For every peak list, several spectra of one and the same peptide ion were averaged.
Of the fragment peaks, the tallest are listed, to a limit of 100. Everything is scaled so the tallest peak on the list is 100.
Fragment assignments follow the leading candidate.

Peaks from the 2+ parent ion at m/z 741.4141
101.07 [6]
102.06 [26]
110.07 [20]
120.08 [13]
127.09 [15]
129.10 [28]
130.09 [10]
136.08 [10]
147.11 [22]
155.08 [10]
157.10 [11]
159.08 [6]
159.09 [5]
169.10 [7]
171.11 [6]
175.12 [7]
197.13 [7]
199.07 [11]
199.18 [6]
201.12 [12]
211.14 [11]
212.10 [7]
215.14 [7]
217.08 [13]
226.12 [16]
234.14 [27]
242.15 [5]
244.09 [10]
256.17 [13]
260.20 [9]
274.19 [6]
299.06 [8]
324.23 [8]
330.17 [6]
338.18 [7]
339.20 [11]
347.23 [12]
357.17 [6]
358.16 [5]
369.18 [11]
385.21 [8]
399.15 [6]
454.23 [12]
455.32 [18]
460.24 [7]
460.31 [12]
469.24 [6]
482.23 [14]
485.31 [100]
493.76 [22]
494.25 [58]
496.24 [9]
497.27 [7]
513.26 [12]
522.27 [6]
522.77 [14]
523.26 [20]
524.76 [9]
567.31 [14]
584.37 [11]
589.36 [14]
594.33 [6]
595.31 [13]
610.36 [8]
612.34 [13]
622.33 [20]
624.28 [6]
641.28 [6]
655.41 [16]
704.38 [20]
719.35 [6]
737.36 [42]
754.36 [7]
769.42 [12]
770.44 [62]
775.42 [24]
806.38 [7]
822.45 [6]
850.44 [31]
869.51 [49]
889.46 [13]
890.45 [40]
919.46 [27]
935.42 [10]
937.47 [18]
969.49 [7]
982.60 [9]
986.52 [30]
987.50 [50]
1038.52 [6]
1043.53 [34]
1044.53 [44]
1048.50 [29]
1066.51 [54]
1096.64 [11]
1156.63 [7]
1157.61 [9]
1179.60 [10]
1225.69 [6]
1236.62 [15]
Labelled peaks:
485.31 → y4
770.44 → y7
869.51 → y8
129.10 → a2
102.06 → Imm-E
147.11 → y1
655.41 → y6
482.23 → b5-H2O
595.31 → b6-H2O
256.17 → b3
157.10 → b2
339.20 → internal PQL
584.37 → y5
130.09 → y1-NH3
982.60 → y9
260.20 → y2
385.21 → b4
101.07 → Imm-Q
358.16 → internal EN[Deamidated]L
Peptide: VGVEN[Deamidated]LVN[Deamidated]AVPQLK (0.99)
Modified residues: deamidation on N5 and deamidation on N8
Matched intensity: 26%
Protein match: L-asparaginase 2 (ansB, P00805)
Residues: 52-65
Stretches of unproven order: V1-G2, P11-Q12

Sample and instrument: Sample organism: Escherichia coli. The data were collected using HCD fragmentation.